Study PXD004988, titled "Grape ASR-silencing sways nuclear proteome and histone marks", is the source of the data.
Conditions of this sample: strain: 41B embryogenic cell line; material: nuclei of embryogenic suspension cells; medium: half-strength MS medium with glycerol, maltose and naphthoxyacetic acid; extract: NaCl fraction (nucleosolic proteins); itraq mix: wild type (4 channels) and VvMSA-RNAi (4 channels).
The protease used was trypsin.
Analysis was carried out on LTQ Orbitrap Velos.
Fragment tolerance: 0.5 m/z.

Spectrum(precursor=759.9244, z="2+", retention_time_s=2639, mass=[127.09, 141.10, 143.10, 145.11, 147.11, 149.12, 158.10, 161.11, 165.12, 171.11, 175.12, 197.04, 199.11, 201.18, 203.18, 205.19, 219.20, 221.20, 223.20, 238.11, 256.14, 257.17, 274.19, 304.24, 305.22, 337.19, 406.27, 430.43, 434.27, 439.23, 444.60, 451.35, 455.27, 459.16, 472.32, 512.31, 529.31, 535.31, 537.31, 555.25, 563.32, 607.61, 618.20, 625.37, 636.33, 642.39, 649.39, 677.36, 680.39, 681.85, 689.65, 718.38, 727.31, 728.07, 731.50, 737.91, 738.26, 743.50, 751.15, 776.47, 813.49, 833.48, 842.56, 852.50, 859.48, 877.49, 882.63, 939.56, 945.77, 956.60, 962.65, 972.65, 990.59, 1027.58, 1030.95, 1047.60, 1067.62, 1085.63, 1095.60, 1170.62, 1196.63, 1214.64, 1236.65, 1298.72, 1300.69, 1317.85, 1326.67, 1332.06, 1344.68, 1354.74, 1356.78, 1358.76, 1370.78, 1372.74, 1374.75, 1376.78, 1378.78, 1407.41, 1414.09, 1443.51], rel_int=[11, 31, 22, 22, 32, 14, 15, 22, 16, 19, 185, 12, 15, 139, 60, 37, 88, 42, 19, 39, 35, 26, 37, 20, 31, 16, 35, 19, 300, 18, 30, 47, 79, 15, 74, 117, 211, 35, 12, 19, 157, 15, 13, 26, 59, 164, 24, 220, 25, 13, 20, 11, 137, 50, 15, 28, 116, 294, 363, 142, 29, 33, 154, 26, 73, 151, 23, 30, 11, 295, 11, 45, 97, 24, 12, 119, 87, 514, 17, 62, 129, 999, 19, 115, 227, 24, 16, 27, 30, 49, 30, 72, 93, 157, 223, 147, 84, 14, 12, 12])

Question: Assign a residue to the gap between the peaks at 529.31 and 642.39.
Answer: The two peaks differ by 113.08; this matches leucine or isoleucine (L/I), residue mass 113.08.

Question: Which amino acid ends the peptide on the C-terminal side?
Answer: R, arginine.

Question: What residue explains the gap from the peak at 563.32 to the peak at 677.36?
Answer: The residue matching the gap of 114.04 is asparagine (N), residue mass 114.04.

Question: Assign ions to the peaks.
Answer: 175.12 [y1], 274.19 [y2], 472.32 [y4], 529.31 [y5], 642.39 [y6], 743.50 [y7], 842.56 [y8], 956.60 [y9], 1085.63 [y10], 434.27 [b1], 563.32 [b2], 677.36 [b3], 776.47 [b4], 877.49 [b5], 990.59 [b6], 1047.60 [b7], 1344.68 [b10], 455.27 [y4-NH3], 512.31 [y5-NH3], 625.37 [y6-NH3], 939.56 [y9-NH3], 1067.62 [y10-H2O], 859.48 [b5-H2O], 972.65 [b6-H2O], 406.27 [a1], 535.31 [a2], 649.39 [a3], 751.15 [p-H2O++]

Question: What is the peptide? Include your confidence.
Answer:
1. [+304.2054]-EENVTLGPTVR (prob. 0.99)